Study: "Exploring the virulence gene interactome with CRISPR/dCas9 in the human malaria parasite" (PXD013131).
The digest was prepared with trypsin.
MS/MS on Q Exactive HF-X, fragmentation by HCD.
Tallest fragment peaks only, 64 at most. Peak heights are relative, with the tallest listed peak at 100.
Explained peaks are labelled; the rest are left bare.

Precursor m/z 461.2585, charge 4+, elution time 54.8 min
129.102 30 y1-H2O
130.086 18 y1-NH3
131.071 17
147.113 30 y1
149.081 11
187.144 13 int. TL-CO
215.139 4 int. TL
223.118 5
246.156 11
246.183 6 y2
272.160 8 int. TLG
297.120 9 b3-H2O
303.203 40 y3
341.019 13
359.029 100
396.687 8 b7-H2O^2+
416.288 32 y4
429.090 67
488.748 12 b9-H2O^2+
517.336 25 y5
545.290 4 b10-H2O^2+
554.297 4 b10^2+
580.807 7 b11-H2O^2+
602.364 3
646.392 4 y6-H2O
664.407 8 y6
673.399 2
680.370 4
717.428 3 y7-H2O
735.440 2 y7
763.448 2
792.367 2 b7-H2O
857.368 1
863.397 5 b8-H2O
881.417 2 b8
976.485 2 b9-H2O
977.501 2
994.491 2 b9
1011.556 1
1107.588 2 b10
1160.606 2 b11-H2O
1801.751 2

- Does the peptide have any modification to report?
  No modification to report.

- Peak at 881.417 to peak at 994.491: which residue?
  Here the gap is 113.074, a match for leucine or isoleucine (L/I) with its residue mass of 113.084.

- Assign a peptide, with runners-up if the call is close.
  {"EGQTKEHALLAFTLGVK": "99%"}

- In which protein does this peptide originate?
  Elongation factor 1-alpha (PF3D7_1357000, Q8I0P6), residues 130 to 146.